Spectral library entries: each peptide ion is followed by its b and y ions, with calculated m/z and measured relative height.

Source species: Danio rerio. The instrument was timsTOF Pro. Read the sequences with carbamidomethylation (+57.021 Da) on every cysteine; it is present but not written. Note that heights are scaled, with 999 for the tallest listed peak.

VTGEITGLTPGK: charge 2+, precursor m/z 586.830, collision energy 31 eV
201.123 194 b2
204.134 322 y2
258.145 199 b3
301.187 450 y3
387.187 156 b4
402.235 137 y4
500.271 194 b5
515.319 114 y5
572.340 417 y6
601.319 62 b6
658.341 43 b7
673.388 999 y7
771.425 180 b8
786.472 336 y8
872.472 114 b9
915.515 256 y9
969.525 133 b10
972.536 753 y10
1073.584 308 y11

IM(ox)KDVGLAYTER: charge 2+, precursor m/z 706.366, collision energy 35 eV
175.119 30 y1
261.127 224 b2
304.162 60 y2
389.222 83 b3
405.209 145 y3
504.249 245 b4
568.273 189 y4
603.317 213 b5
639.310 250 y5
660.339 69 b6
752.394 143 y6
773.423 75 b7
809.415 999 y7
844.460 30 b8
908.484 479 y8
1007.523 47 b9
1023.511 524 y9
1108.571 9 b10
1151.605 86 y10
1237.613 18 b11
1298.641 30 y11

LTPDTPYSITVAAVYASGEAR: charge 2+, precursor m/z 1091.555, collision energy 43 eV
246.156 626 y2
427.219 552 b4
432.220 388 y4
519.252 358 y5
528.266 999 b5
590.289 701 y6
625.319 656 b6
753.353 686 y7
852.421 373 y8
875.415 701 b8
923.458 581 y9
988.499 581 b9
994.495 790 y10
1093.564 358 y11
1194.611 313 y12

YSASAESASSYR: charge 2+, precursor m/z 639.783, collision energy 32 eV
251.103 475 b2
322.140 69 b3
338.182 200 y2
409.172 138 b4
425.214 827 y3
480.209 338 b5
512.246 400 y4
583.283 834 y5
609.251 413 b6
670.315 999 y6
799.358 365 y7
854.353 145 b9
870.395 372 y8
957.427 282 y9
1028.464 124 y10
1115.496 165 y11

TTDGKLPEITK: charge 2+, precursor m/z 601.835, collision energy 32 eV
203.103 54 b2
248.160 128 y2
318.130 126 b3
361.245 164 y3
375.151 155 b4
490.287 57 y4
503.246 205 b5
587.340 999 y5
616.330 362 b6
700.424 126 y6
713.383 73 b7
828.519 87 y7
842.425 280 b8
885.540 174 y8
955.509 14 b9
1000.567 139 y9
1056.557 55 b10
1101.615 32 y10

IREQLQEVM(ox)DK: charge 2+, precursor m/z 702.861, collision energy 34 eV
262.140 295 y2
270.192 295 b2
399.235 256 b3
409.175 833 y3
508.244 141 y4
527.294 999 b4
637.286 833 y5
640.378 794 b5
765.345 256 y6
768.436 384 b6
878.429 307 y7
897.479 602 b7
996.547 320 b8
1135.530 115 y9
1143.583 423 b9

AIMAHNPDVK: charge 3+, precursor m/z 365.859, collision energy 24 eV
246.181 329 y2
316.169 161 b3
355.185 165 y6^2+
361.208 321 y3
390.704 256 y7^2+
456.224 34 y8^2+
458.261 999 y4
512.766 168 y9^2+
524.265 80 b5
572.304 199 y5
709.363 195 y6
780.400 34 y7
911.440 84 y8